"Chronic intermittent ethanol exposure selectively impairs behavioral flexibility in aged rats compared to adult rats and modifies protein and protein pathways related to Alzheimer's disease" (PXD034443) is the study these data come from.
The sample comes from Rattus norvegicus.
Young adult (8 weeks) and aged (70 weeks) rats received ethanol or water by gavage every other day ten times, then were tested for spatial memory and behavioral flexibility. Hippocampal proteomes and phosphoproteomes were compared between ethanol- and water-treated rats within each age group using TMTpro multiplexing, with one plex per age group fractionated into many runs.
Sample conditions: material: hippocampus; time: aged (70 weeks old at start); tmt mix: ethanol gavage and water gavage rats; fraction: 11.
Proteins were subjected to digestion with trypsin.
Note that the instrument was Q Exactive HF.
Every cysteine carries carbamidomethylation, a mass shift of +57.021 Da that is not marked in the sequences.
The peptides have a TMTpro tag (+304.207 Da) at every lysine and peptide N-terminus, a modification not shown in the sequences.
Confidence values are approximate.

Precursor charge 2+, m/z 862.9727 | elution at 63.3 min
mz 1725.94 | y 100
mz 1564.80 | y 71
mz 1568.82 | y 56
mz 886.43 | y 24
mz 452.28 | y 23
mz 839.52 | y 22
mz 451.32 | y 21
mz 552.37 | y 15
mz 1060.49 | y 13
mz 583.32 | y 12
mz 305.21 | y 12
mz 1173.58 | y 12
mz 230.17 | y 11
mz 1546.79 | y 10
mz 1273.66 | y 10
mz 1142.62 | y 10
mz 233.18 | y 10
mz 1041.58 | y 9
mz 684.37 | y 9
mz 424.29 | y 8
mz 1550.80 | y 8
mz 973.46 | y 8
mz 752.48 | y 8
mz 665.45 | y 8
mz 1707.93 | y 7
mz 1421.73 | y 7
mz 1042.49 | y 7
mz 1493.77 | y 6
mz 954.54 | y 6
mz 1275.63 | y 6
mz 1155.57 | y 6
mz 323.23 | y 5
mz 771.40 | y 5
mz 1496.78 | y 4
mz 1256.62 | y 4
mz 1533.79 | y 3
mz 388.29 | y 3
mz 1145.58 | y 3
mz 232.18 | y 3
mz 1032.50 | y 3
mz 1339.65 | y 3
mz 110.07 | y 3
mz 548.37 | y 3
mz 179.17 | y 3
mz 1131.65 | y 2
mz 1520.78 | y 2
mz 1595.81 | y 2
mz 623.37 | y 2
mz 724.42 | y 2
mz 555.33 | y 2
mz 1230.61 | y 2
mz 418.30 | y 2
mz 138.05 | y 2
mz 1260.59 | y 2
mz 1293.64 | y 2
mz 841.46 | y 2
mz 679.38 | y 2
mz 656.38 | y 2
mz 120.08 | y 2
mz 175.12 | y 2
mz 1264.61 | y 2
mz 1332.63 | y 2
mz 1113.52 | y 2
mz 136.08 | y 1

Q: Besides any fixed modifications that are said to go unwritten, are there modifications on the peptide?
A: No, nothing to report.

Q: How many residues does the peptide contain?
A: Peptide length = 10 residues.

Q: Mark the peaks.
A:
451.32 y1
552.37 y2
665.45 y3
752.48 y4
839.52 y5
954.54 y6
1041.58 y7
1142.62 y8
1273.66 y9
452.28 b1
583.32 b2
684.37 b3
771.40 b4
886.43 b5
973.46 b6
1060.49 b7
1173.58 b8
1042.49 b7-H2O
1155.57 b8-H2O
1256.62 b9-H2O
424.29 a1
555.33 a2
656.38 a3
1032.50 a7
1145.58 a8
120.08 imm. F
305.21 intact tag

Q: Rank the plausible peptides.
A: FMTSDSSLTK
Match probability: 99%

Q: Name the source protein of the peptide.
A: Microtubule-associated protein 1A (Map1a, P34926), residues 1291 to 1300 (other genes whose proteins hold it: 2).

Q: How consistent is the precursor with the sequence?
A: The m/z calculates to 862.9729, so the error is -0.2 ppm.